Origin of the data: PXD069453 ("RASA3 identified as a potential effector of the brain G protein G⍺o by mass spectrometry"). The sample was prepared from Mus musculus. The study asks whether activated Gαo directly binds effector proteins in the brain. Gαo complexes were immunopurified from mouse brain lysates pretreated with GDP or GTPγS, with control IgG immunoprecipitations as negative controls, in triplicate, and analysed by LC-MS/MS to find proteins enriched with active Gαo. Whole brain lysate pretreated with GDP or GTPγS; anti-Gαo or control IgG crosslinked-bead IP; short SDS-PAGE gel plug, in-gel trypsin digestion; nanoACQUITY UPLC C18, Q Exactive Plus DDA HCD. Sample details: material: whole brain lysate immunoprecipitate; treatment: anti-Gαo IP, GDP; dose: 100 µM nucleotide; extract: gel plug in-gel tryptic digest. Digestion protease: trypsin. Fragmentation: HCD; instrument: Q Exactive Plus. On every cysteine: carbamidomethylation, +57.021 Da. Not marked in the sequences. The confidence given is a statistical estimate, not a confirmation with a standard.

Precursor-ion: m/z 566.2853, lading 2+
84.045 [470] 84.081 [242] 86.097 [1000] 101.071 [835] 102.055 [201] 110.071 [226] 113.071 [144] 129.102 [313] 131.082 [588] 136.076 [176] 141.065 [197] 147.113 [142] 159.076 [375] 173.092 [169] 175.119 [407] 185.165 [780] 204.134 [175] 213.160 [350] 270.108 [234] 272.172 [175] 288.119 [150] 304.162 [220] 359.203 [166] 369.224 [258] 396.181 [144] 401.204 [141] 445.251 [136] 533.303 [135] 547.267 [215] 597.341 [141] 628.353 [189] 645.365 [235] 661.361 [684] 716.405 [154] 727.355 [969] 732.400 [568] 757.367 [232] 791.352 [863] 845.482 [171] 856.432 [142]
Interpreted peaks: [(175.119, "y1 +R"), (272.172, "y2 +P"), (359.203, "y3 +S"), (547.267, "y5 +GM"), (791.352, "y7 +PM(+15.99)"), (396.181, "y7^2"), (213.160, "b2 +VI"), (727.355, "y7-CH4SO"), (185.165, "a2"), (84.045, "Imm-Q-NH3"), (86.097, "Imm-L/I"), (101.071, "Imm-Q")]
Matches:
- VIQPM(+15.99)GMSPR	95%
Chemical formula: C47H82N14O14S2
Calculated monoisotopic mass: 1130.5576 Da
Precursor mass error: -1.4 ppm
Backbone bonds with an ion: 6 of 9
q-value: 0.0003
Taxon: Mus musculus
Neutral mass: 1130.556 Da
Residues whose order the peaks leave open: V1-I2, P4-M5, G6-M7
Apparently also in the isolation window: GTELAGATVTGR, 2+, precursor 566.80. Ions: b2 159.076, b3 288.119, b4 401.204, y5 533.303, y7 661.361, y8 732.400, y9 845.482